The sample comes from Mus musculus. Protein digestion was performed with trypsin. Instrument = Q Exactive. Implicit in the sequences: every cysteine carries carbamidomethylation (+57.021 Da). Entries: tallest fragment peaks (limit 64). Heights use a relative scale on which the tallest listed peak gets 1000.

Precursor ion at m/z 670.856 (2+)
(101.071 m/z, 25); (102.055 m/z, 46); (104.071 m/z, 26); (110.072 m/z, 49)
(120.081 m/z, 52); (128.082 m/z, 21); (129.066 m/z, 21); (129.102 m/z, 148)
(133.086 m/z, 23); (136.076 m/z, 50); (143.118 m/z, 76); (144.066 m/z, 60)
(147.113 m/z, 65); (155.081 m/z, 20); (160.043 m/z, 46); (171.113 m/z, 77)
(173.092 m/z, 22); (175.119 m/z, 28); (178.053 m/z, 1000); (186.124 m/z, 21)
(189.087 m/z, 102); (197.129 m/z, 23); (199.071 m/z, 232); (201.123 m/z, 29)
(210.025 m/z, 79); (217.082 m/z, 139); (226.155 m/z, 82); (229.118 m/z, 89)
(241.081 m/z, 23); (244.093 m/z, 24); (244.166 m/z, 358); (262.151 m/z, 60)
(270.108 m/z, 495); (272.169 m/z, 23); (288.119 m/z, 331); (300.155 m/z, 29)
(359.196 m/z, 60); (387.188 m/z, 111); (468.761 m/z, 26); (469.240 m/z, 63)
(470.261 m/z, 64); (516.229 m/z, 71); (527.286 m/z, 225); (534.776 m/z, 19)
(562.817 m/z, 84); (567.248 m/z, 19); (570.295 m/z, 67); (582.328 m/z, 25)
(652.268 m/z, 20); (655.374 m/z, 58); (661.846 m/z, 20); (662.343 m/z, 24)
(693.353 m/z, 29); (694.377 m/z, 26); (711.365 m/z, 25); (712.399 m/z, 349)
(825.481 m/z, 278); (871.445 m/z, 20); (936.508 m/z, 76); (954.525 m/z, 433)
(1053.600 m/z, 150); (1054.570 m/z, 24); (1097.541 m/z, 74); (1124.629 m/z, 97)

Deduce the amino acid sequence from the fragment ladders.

Precursor at m/z 670.856 and 2+, hence neutral mass 1339.697 Da.

From the C-terminus, the y series, with water plus one proton (19.018) as its origin:
y1 147.113: +128.095 = K
y2 244.166: +97.053 = P
y4 470.261: +226.095 = tentatively E + P, order unknown
y5 527.286: +57.025 = G
y6 655.374: +128.088 = K
y7 712.399: +57.025 = G
y8 825.481: +113.082 = L/I
y9 954.525: +129.044 = E
y10 1053.600: +99.075 = V
y11 1124.629: +71.029 = A
From the last y ion up to MH+: 216.08 = tentatively D + T, or E + S, order unknown

b ions: N-terminus first, starting mass one proton (1.007):
b2 217.082: +216.075 = tentatively D + T, or E + S, order unknown
b3 288.119: +71.037 = A
b4 387.188: +99.069 = V
b5 516.229: +129.041 = E
b? 871.445: +355.216 = a gap, not read here
b? 1097.541: +226.096 = tentatively E + P, order unknown
Delta mass, final b ion to full peptide (MH+ minus water): 225.15 = tentatively K + P, order unknown

What the steps support is <216.075>AVELGKG<226.096>PK; they leave the rest open. I and L are not distinguished.

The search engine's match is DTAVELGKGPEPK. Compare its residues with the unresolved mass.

Gap 216.075 -> DT (216.075)
Gap 226.096 -> PE (226.095)
The peptide's calculated mass is 1339.698 Da.

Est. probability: 99%
Peaks accounted for:
- imm. E, 102.055
- y(1)-H2O, 129.102
- internal AV-CO, 143.118
- y(1), 147.113
- internal GP, 155.081
- internal AV, 171.113
- internal TA, 173.092
- internal GK, 186.124
- a(2), 189.087
- b(2)-H2O, 199.071
- internal VE-CO, 201.123
- b(2), 217.082
- y(2)-H2O, 226.155
- internal VE, 229.118
- y(2), 244.166
- b(3)-H2O, 270.108
- b(3), 288.119
- internal AVE, 300.155
- b(4), 387.188
- y(9)-H2O++, 468.761
- y(4), 470.261
- b(5), 516.229
- y(5), 527.286
- y(11)++, 562.817
- y(6), 655.374
- precursor-H2O++, 661.846
- precursor-NH3++, 662.343
- y(7), 712.399
- y(8), 825.481
- b(9), 871.445
- y(9)-H2O, 936.508
- y(9), 954.525
- y(10), 1053.600
- b(11), 1097.541
- y(11), 1124.629